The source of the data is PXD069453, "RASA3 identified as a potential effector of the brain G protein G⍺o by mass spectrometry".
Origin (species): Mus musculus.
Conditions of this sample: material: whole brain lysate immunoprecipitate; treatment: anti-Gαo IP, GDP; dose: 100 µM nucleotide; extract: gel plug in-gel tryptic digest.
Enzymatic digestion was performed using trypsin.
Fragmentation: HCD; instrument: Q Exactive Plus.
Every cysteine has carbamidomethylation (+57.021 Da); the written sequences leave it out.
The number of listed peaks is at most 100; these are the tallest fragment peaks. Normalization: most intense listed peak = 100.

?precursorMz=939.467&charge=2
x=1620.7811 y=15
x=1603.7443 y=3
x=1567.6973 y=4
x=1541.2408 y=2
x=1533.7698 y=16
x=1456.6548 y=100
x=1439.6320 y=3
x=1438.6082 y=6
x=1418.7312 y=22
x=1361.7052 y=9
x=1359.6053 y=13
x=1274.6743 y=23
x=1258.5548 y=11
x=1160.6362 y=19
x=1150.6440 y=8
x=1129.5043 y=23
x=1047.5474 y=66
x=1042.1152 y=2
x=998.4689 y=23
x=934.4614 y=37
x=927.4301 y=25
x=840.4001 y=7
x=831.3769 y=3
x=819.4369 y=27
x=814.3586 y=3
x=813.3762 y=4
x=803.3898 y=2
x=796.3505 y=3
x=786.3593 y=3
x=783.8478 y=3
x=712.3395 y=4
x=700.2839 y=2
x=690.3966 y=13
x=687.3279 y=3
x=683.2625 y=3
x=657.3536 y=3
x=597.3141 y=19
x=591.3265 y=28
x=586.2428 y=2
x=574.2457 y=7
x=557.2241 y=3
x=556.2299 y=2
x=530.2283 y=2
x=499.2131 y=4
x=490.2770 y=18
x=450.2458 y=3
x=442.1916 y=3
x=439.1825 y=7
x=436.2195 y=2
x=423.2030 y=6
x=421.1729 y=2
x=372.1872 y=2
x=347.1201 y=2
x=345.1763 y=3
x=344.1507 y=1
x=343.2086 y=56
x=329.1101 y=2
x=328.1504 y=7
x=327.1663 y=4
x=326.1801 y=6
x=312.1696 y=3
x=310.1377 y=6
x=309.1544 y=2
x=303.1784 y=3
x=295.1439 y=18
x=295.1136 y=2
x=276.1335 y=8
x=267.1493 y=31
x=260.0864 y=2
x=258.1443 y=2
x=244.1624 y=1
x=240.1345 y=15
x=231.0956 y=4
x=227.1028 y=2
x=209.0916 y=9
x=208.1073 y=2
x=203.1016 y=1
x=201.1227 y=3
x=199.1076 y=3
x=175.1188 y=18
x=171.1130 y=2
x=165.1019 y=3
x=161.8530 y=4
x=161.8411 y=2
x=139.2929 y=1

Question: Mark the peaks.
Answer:
- 175.1188: y1 +R
- 343.2086: y3 +PA
- 490.2770: y4 +F
- 591.3265: y5 +T
- 690.3966: y6 +V
- 819.4369: y7 +E
- 934.4614: y8 +D
- 1047.5474: y9 +L
- 1160.6362: y10 +I
- 1274.6743: y11 +N
- 1361.7052: y12 +S
- 1418.7312: y13 +G
- 1533.7698: y14 +D
- 1620.7811: y15 +S
- 258.1443: b3 +GSI
- 345.1763: b4 +S
- 831.3769: b9
- 326.1801: y3-NH3
- 1603.7443: y15-NH3
- 240.1345: b3-H2O
- 327.1663: b4-H2O
- 442.1916: b5-H2O
- 499.2131: b6-H2O
- 586.2428: b7-H2O
- 700.2839: b8-H2O
- 813.3762: b9-H2O
- 814.3586: b9-NH3
- 803.3898: a9
- 201.1227: internal-SI
- 260.0864: internal-SDG
- 347.1201: internal-SDGS
- 372.1872: internal-GSNI

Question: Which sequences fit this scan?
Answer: GSISDGSNILDEVTFPAR
How sure: very high

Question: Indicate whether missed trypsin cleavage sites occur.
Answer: No missed cleavages.

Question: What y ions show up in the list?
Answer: y1, y3, y4, y5, y6, y7, y8, y9, y10, y11, y12, y13, y14 and y15.

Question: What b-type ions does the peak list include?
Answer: b3, b4 and b9.

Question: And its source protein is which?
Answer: Membrane protein MLC1 (Mlc1, Q8VHK5), residues 182 to 199.